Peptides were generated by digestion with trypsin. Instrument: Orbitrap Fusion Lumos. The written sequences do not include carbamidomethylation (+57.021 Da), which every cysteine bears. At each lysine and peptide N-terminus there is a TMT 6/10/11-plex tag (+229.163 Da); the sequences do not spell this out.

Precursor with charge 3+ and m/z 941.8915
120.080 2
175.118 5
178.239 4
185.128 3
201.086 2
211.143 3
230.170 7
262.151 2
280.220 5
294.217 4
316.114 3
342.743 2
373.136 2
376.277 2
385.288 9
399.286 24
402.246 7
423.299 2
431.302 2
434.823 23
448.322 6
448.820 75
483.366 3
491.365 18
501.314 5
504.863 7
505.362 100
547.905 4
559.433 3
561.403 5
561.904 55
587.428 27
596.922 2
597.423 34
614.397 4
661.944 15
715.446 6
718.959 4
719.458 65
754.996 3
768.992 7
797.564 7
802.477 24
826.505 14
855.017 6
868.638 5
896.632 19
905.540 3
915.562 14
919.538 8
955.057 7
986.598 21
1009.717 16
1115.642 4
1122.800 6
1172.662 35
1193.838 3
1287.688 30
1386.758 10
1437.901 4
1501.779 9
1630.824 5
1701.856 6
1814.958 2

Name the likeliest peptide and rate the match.
KPLVIIAEDVDGEALSTLVLNR
How sure: 99%

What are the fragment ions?
505.36 b5++; 448.82 b4++; 719.46 b9++; 561.90 b6++; 1172.66 y11; 597.42 b7++; 1287.69 y12; 587.43 b1; 399.29 b3++; 802.48 y7; 986.60 y9; 896.63 b4; 1009.72 b5; 661.94 b8++; 915.56 y8; 826.51 b11++; 1386.76 y13; 1501.78 y14; 919.54 b13++; 797.56 b3; 402.25 y3; 955.06 b14++; 768.99 b10++; 230.17 intact tag; 1122.80 b6; 715.45 y6; 855.02 b12++; 1701.86 y16; 501.31 y4; 175.12 y1; 1630.82 y15; 868.64 a4; 1115.64 y10; 1437.90 b9; 294.22 b1++; 614.40 y5; 211.14 int PL; 316.11 int AED; 1193.84 b7; 559.43 a1; 185.13 int IA; 201.09 int AE; 423.30 int PLVI; 373.14 int DGEA; 342.74 b2++; 1814.96 y17